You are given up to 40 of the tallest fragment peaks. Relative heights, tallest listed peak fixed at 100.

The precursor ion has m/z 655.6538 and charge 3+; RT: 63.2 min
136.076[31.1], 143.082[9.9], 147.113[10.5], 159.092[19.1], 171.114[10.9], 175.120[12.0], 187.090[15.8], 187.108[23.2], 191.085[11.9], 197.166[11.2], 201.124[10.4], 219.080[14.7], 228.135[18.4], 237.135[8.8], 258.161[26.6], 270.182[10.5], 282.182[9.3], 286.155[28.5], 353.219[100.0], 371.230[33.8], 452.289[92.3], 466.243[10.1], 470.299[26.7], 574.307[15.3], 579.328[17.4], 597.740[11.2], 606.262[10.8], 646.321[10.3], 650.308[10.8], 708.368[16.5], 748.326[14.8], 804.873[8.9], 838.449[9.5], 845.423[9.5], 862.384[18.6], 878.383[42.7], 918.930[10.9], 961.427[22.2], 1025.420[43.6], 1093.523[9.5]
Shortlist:
  KLDIYEENDHELYQR [99%]
Mods: none; Chemical formula: C86H129N23O30; Theoretical neutral mass: 1963.9276 Da; Error: +6.1 ppm; Intensity explained: 36%; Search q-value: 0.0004; Observed mass: 1963.940 Da; Specificity: one end was not made by the enzyme; Order not fixed by the main ion series: Y5-D9, Y13-Q14
Fragment matches: Imm-Y at 136.076 | y1+ at 175.120 | y2-NH3+ at 286.155 | b4-H2O+ at 452.289 | y3+ at 466.243 | b4+ at 470.299 | y4+ at 579.328 | y5+ at 708.368 | y11++ at 748.326 | y12++ at 804.873 | y6+ at 845.423 | y13++ at 862.384 | y14++ at 918.930

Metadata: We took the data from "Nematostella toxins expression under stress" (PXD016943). The sample material stems from Nematostella vectensis. Sample conditions: material: whole polyps (3 females pooled); strain: North Carolina population; treatment: control (20 °C, normal conditions). Proteins were proteolysed with trypsin. MS2 spectra: HCD, acquired on Q Exactive.